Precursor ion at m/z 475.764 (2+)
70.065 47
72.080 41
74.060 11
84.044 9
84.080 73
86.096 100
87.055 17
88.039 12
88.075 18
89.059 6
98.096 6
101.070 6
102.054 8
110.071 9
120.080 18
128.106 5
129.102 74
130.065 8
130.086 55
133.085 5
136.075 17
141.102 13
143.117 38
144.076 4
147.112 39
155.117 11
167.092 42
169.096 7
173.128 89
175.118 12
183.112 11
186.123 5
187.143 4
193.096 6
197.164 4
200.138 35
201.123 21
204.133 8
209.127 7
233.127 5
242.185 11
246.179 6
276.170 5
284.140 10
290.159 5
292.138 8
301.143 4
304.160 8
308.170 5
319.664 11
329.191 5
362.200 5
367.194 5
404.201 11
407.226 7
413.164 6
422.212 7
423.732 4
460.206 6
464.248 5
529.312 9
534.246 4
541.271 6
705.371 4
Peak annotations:
y1	147.112
y2	246.179
y4	529.312
y5++	362.200
b3	422.212
y1-H2O	129.102
y1-NH3	130.086
b3-H2O	404.201
a1	87.055
a2	200.138
immonium P	70.065
immonium V	72.080
immonium K-NH3	84.080
immonium L/I	86.096
immonium H	110.071
Assignment: NIH(+57.02)PWVK (0.85)
PTMs: carbamidomethylation on H3
Elemental formula: C45H67N13O10
Theoretical neutral mass: 949.5134 Da
Residues whose order the peaks leave open: N1-I2, P4-W5

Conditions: The proteins were cleaved with trypsin. Which fragmentation method? HCD.